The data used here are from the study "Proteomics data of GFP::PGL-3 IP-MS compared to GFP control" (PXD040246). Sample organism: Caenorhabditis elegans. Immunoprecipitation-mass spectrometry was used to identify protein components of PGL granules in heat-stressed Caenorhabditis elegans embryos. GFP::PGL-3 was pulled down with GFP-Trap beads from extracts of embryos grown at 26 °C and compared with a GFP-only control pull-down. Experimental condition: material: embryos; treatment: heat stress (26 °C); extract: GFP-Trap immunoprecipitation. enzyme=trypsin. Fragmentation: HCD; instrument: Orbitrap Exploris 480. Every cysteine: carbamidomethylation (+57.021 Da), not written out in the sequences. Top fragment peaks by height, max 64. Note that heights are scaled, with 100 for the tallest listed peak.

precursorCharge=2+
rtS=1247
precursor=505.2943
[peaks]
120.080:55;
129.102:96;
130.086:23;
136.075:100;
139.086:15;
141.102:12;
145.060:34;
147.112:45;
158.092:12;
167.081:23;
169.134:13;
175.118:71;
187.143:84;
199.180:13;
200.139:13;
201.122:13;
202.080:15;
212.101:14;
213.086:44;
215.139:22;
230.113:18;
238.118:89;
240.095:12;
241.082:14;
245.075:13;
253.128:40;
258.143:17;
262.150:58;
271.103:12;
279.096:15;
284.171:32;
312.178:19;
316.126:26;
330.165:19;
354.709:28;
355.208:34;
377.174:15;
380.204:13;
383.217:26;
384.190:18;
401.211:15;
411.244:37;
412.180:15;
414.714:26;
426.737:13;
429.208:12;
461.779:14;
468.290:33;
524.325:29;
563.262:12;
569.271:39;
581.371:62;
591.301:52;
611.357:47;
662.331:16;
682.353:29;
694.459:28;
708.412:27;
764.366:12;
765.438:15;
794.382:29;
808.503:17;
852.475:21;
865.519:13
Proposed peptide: SGGNLLLAHK, probability 99%
Theoretical neutral mass: 1008.5716 Da; Precursor error: +2.4 ppm; Matched intensity: 29%; From protein: Exocyst complex component 3 (sec-6, Q19262); Observed mass: 1008.574 Da
Assigned peaks:
129.102: y1-H2O+
130.086: y1-NH3+
145.060: b2+
147.112: y1+
202.080: b3+
284.171: y2+
316.126: b4+
355.208: y3+
401.211: a5+
412.180: b5-NH3+
429.208: b5+
461.779: y9++
468.290: y4+
581.371: y5+
694.459: y6+
708.412: b8-H2O+
808.503: y7+
865.519: y8+